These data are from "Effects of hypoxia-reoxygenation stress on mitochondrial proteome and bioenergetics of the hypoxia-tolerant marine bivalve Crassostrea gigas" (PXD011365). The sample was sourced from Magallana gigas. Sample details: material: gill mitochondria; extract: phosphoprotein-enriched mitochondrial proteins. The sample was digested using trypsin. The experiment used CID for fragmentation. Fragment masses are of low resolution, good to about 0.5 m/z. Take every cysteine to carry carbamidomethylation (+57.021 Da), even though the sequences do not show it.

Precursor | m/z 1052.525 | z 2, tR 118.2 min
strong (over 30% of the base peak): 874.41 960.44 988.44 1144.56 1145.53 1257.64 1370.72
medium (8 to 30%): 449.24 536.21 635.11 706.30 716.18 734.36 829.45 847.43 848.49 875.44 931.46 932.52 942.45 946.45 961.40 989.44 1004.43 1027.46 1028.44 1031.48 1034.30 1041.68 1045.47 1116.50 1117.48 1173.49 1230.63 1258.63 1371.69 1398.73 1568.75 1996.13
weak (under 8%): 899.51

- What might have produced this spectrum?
  FGDEADVLIVGGGPAGLSAACK [0.99]

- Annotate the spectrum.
  y13 (1144.56), y14 (1257.64), y11 (988.44), b9 (960.44), y9 (874.41), y15 (1370.72), y13+i (1145.53), y10 (931.46), y12 (1045.47), b8 (847.43), y14+i (1258.63), y5 (536.21), y7 (706.30), b11 (1116.50), y11+i (989.44), y15+i (1371.69), b9+i (961.40), b9-18 (942.45), b13 (1230.63), y12-18 (1027.46), y10+i (932.52), b7 (734.36), b12 (1173.49), b7-18 (716.18), y9+i (875.44), b11+i (1117.48), b17 (1568.75), a10 (1031.48), y4 or b4 (449.24), b6 (635.11), b8-18 (829.45), b15 (1398.73), b8+i (848.49), b20^2 (899.51)

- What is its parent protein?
  Electron transfer flavoprotein-ubiquinone oxidoreductase (A0A8W8LAQ8), residues 60 to 81 (other genes whose proteins hold it: 2).

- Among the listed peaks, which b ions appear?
  b6, b7, b8, b9, b11, b12, b13, b15, b17 and b20.